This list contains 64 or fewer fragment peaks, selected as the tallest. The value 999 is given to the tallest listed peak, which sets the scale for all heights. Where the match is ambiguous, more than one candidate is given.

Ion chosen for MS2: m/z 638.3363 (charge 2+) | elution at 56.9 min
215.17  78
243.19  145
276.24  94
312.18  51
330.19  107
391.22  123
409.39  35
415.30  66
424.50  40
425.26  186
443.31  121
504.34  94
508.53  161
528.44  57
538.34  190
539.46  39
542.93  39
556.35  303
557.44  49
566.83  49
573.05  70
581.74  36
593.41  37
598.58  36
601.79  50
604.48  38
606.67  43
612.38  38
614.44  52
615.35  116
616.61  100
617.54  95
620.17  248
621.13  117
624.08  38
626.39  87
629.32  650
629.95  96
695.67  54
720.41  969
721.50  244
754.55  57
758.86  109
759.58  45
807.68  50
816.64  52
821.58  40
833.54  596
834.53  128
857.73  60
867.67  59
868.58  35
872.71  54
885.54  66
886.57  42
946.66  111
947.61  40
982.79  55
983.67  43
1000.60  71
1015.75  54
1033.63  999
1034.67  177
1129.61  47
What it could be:
- LESLISEIDEK 0.99
PTMs: none
Intensity explained: 76%
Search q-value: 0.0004
Protein: Arginine--tRNA ligase (argS, A0A1M5ZLJ9)
Residues: 401-411
Protein's organism: Butyrivibrio fibrisolvens
Precursor neutral mass: 1274.658 Da
Residues whose order the peaks leave open: L1-E2, S6-E7
Peak identities:
1033.63 → y9
720.41 → y6
629.32 → precursor-H2O++
833.54 → y7
556.35 → b5
721.50 → y6 iso1
538.34 → b5-H2O
425.26 → b4-H2O
1034.67 → y9 iso1
508.53 → y9-H2O++
243.19 → b2
834.53 → y7 iso1
391.22 → y3
443.31 → b4
615.35 → y5-H2O
946.66 → y8
330.19 → b3
276.24 → y2
504.34 → y4
215.17 → a2
1000.60 → b9
885.54 → b8
415.30 → a4
867.67 → b8-H2O
528.44 → a5
754.55 → b7-H2O
312.18 → b3-H2O
557.44 → b5 iso1
1129.61 → b10
886.57 → b8 iso1
947.61 → y8 iso1
539.46 → b5-H2O iso1
868.58 → b8-H2O iso1

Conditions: Cleaved with trypsin. The data were collected using CID fragmentation. Low-resolution MS/MS; allow 0.5 m/z on fragment masses.